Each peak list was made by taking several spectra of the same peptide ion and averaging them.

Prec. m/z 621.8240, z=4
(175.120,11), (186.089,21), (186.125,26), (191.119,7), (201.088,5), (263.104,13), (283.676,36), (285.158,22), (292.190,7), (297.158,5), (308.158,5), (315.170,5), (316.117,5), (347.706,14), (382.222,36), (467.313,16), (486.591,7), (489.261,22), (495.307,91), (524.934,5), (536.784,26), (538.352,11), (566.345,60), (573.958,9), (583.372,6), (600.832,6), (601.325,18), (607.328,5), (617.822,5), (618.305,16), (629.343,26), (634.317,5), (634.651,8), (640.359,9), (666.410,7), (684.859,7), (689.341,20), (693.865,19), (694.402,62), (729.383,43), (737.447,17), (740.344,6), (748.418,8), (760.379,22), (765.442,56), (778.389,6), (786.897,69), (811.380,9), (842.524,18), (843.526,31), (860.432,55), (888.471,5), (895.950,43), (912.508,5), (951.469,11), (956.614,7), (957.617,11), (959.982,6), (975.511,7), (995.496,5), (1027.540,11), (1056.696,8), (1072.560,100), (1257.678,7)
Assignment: RGPAIAQAFDAEGKPSKAAEGWAR, 99%
PTMs: none | Formula: C109H170N34O33 | Monoisotopic mass: 2483.2670 Da | Share of listed intensity explained: 84% | From protein: Glycine--tRNA ligase beta subunit (glyS, P00961) | Protein positions: 73-96 | Species: Escherichia coli | Order not shown by the fragments: R1-A4, G21-A23
Matched peaks: y10 (1072.560); b5 (495.307); y15++ (786.897); b7 (694.402); b6 (566.345); b8 (765.442); y16++ (860.432); y14++ (729.383); y17++ (895.950); b4 (382.222); b6++ (283.676); y12++ (629.343); y10++ (536.784); int(GK) (186.125); y4 (489.261); y7 (760.379); y6 (689.341); y13++ (693.865); a8 (737.447); a5 (467.313); y5 (618.305); b7++ (347.706); int(FD) (263.104); y18-NH3++ (951.469); a6 (538.352); b10 (1027.540); y1 (175.120); y16+++ (573.958); b8-NH3 (748.418); y13-H2O++ (684.859); y12 (1257.678); y9 (975.511); y14+++ (486.591); a7 (666.410); y18++ (959.982); y15-NH3++ (778.389); y11++ (600.832); int(EGK) (315.170); y15+++ (524.934); y19++ (995.496); y8 (888.471); b9 (912.508); b13-NH3++ (634.317); int(EGK-H2O) (297.158); int(AE) (201.088); int(DAE) (316.117)

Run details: Sample origin: Escherichia coli. Fragmentation type: HCD.